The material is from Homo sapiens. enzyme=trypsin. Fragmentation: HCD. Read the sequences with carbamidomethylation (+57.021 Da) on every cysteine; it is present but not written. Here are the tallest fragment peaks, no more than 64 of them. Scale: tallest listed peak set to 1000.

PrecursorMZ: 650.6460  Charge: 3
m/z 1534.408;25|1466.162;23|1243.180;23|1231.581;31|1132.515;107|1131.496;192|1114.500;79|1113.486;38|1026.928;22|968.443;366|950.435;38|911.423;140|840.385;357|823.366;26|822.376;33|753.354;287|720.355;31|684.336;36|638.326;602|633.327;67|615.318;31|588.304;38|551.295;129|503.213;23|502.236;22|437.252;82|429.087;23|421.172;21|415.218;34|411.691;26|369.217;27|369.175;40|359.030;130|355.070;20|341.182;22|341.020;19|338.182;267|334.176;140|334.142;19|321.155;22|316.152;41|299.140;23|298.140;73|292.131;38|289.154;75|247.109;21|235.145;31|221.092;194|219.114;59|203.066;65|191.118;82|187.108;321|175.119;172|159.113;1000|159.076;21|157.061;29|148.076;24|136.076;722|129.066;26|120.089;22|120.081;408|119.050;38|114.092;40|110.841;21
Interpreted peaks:
ion	m/z
y1	175.12
y2	338.18
y3	437.25
y4	551.30
y5	638.33
y6	753.35
y7	840.39
y8	911.42
y9	968.44
b2	187.11
b3	334.18
b7	720.36
y2-NH3	321.16
y7-H2O	822.38
y7-NH3	823.37
y7-H2O^2	411.69
y9-H2O	950.44
y10-H2O	1113.49
b5-NH3	503.21
a2	159.11
GA internal	129.07
AS internal	159.08
FA-CO internal	191.12
N[Deamidated]S internal	203.07
FA internal	219.11
YG internal	221.09
YGA internal	292.13
N[Deamidated]SL-H2O internal	298.14
N[Deamidated]SL internal	316.15
FAN[Deamidated] internal	334.14
N[Deamidated]SLV internal	415.22
FAN[Deamidated]S internal	421.17
imm. F	120.08
imm. Y	136.08
Rank 1: SVFAN[Deamidated]SLVYGASDSNVYR (90%) / SVFAN[Deamidated]LSVYGASDSNVYR (5%)
These differ by one swap of neighbours.
PTMs: deamidation on N5; Formula: C86H128N22O30; Calculated monoisotopic mass: 1948.9167 Da; Error: -0.3 ppm; Share of listed intensity explained: 82%; Backbone bonds with an ion: 12 of 17; Source protein: Growth hormone variant (GH2, P01242); Location: 121-138; Organism: Homo sapiens